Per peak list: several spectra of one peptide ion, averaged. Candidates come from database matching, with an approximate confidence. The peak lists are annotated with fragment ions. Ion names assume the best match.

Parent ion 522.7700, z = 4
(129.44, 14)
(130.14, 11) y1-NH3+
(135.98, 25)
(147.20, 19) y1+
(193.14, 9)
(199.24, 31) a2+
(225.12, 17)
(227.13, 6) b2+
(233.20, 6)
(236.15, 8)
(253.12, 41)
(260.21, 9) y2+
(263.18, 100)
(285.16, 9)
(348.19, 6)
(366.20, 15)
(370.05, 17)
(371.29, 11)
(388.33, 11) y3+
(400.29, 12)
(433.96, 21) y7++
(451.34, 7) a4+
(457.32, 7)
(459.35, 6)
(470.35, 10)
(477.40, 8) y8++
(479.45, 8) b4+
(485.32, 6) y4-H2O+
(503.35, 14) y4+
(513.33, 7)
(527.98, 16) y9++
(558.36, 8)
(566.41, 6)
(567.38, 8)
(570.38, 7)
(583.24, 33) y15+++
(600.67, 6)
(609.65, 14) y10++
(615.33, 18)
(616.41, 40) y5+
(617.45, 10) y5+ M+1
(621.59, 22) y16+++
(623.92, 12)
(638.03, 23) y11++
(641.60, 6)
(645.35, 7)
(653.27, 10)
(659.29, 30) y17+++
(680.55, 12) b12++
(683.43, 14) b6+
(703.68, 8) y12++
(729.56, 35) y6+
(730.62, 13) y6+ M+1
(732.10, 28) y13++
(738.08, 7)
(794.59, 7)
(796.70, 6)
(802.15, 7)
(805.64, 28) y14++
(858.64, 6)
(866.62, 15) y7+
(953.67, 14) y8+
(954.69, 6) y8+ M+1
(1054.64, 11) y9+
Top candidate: LIDHFGMGYTSHILDQIK (prob. 99%)
Molecular formula: C95H146N24O27S; Monoisotopic mass: 2087.0510 Da; Intensity explained: 54%; Order not fixed by the main ion series: none

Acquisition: The sample was sourced from Zea mays. Fragmentation: HCD. The fragment scans are low resolution (about ±0.5 m/z).